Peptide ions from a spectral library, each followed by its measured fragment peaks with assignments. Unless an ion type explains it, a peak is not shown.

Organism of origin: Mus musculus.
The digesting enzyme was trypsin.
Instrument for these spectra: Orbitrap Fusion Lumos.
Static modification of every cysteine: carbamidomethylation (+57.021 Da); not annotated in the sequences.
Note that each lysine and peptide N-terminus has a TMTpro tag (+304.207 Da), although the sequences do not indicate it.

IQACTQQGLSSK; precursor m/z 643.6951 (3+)
186.087; 69 <internal-QG>
212.103; 66 <internal-TQ-H2O>
230.113; 106 <internal-TQ>
305.214; 337 <cleaved tag>
390.303; 131 <a1>
418.298; 626 <b1>
451.319; 764 <y1>
538.351; 452 <y2>
546.357; 999 <b2>
589.399; 89 <a3>
617.393; 695 <b3>
625.383; 717 <y3>
738.467; 97 <y4>
749.427; 188 <a4>
777.423; 403 <b4>
795.488; 253 <y5>
850.476; 57 <a5>
860.459; 99 <b5-H2O>
878.471; 203 <b5>
1006.527; 118 <b6>
1191.609; 175 <b8>
Confidence in the match: confident

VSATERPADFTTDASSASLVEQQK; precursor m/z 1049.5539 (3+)
201.123; 92 <internal-SL>
213.159; 54 <internal-LV>
240.097; 106 <internal-EQ-H2O>
258.108; 47 <internal-EQ>
284.123; 101 <internal-PAD>
305.214; 371 <cleaved tag>
376.287; 180 <a1>
404.282; 352 <b1>
451.319; 709 <y1>
474.773; 69 <b6^2>
491.314; 65 <b2>
562.351; 216 <b3>
579.377; 325 <y2>
663.397; 100 <b4>
690.410; 157 <y3-NH3>
707.436; 322 <y3>
740.393; 51 <b11^2>
764.442; 48 <a5>
792.440; 94 <b5>
818.466; 102 <y4-H2O>
836.478; 459 <y4>
918.459; 74 <b15-H2O^2>
931.514; 200 <b6-NH3>
935.546; 181 <y5>
948.539; 74 <b6>
997.490; 129 <b17-H2O^2>
1106.554; 169 <b19^2>
1135.660; 79 <y7>
1156.084; 92 <b20^2>
1214.628; 63 <b9-NH3>
1231.658; 861 <b9>
1580.824; 143 <b12>
1695.847; 999 <b13>
1766.884; 223 <b14>
1853.915; 214 <b15>
1922.935; 210 <b16-H2O>
1940.948; 147 <b16>
1983.991; 117 <a17>
2011.985; 174 <b17>
2081.007; 482 <b18-H2O>
2099.015; 595 <b18>
Confidence in the match: confident

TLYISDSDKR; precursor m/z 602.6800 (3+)
136.075; 214 <imm(Y)>
158.092; 97 <y1-NH3>
175.119; 316 <y1>
304.212; 999 <y2^2>
378.266; 73 <a1>
406.261; 565 <b1>
519.345; 384 <b2>
590.393; 68 <y2-NH3>
607.420; 317 <y2>
654.414; 119 <a3>
682.408; 405 <b3>
809.478; 257 <y4>
997.549; 104 <b6>
1011.535; 193 <y6>
1124.620; 157 <y7>
1199.605; 104 <b8>
1287.681; 171 <y8>
1400.765; 157 <y9>
1806.020; 291 <p>
Confidence in the match: confident

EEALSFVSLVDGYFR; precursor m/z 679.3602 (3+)
120.080; 733 <imm(F)>
136.075; 97 <imm(Y)>
158.092; 40 <y1-NH3>
173.128; 65 <internal-LS-CO>
175.119; 145 <y1>
183.112; 48 <internal-LS-H2O>
187.107; 41 <internal-VS>
201.123; 67 <internal-LS>
207.112; 99 <internal-SF-CO>
235.107; 50 <internal-SF>
272.124; 28 <internal-VDG>
305.160; 136 <y2-NH3>
305.214; 70 <cleaved tag>
316.165; 70 <internal-SFV-H2O>
322.187; 56 <y2>
334.176; 26 <internal-SFV>
336.119; 39 <internal-DGY>
434.256; 112 <b1>
468.224; 28 <y3-NH3>
525.245; 37 <y4-NH3>
535.304; 35 <a2>
542.271; 788 <y4>
563.299; 333 <b2>
606.341; 75 <a3>
616.325; 57 <b3-H2O>
634.336; 758 <b3>
640.272; 33 <y5-NH3>
657.298; 350 <y5>
719.425; 61 <a4>
747.419; 443 <b4>
756.366; 467 <y6>
806.456; 43 <a5>
816.441; 999 <b5-H2O>
834.451; 631 <b5>
869.450; 200 <y7>
938.471; 33 <y8-H2O>
953.524; 56 <a6>
956.481; 737 <y8>
963.508; 206 <b6-H2O>
981.518; 150 <b6>
1055.549; 188 <y9>
1149.608; 129 <b8-H2O>
1202.617; 57 <y10>
1289.647; 48 <y11>
Confidence in the match: confident